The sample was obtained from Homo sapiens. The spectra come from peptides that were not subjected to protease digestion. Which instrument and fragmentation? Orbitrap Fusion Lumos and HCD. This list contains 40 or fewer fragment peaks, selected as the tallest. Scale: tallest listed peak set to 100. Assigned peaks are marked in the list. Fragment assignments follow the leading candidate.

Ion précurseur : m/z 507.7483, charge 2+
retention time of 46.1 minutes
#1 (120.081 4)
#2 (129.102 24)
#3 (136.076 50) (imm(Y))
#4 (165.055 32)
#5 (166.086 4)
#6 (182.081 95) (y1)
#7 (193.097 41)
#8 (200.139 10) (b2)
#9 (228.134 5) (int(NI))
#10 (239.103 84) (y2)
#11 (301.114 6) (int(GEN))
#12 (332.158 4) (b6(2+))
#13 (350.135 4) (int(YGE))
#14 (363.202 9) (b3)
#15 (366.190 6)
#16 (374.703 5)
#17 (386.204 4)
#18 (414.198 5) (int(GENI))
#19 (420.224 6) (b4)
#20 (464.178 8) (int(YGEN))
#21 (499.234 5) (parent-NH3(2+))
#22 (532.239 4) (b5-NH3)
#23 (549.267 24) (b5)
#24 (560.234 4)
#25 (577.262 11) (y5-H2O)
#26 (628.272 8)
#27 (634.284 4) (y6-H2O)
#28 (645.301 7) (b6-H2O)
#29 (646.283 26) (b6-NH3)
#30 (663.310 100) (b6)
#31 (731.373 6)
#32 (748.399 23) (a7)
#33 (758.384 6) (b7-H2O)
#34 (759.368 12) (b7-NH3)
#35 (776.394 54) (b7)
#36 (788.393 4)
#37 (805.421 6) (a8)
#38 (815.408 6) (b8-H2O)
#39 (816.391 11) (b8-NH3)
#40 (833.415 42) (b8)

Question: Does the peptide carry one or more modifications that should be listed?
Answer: No, nothing to report.

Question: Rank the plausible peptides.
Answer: KAYGENIGY
Match confidence: 99%